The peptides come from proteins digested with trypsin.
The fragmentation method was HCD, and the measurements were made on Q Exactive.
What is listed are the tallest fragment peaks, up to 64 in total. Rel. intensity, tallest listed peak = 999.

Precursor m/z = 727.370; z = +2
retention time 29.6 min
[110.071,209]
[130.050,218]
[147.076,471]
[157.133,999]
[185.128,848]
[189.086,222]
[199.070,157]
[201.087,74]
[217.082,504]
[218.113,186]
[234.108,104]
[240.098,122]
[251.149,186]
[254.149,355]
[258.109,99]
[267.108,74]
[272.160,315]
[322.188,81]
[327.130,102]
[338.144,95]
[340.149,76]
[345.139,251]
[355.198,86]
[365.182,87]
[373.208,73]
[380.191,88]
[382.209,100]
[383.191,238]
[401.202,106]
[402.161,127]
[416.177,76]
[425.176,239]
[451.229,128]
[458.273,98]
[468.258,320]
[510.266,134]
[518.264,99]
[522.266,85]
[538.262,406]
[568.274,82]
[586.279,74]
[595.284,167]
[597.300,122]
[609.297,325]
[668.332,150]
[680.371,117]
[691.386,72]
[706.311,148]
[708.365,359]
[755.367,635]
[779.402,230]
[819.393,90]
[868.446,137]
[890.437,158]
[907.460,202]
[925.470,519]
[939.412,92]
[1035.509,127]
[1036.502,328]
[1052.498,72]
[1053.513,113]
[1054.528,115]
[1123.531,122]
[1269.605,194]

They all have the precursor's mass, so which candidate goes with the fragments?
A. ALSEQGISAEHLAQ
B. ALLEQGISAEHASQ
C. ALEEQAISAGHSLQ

The answer is A.

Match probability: 99%
Peak labels:
110.07 → imm. H
130.05 → y1-NH3+
147.08 → y1+
157.13 → a2+
185.13 → b2+
189.09 → internal-SE-CO
199.07 → internal-SE-H2O
201.09 → y2-NH3+
217.08 → internal-SE
218.11 → y2+
240.10 → internal-EQ-H2O
251.15 → internal-HL
254.15 → b3-H2O+
258.11 → internal-EQ
267.11 → internal-EH
272.16 → b3+
322.19 → internal-HLA
327.13 → internal-SEQ-H2O
338.14 → internal-AEH
345.14 → internal-SEQ
373.21 → a4+
380.19 → internal-EHL
383.19 → b4-H2O+
401.20 → b4+
402.16 → internal-SEQG
425.18 → internal-SAEH
451.23 → y4-NH3+
468.26 → y4+
518.26 → y10-H2O++
568.27 → b6-H2O+
586.28 → b6+
597.30 → y5+
668.33 → y6+
755.37 → y7+
868.45 → y8+
907.46 → y9-H2O+
925.47 → y9+
1035.51 → y10-H2O+
1036.50 → y10-NH3+
1053.51 → y10+
1123.53 → b11+
1269.61 → y12+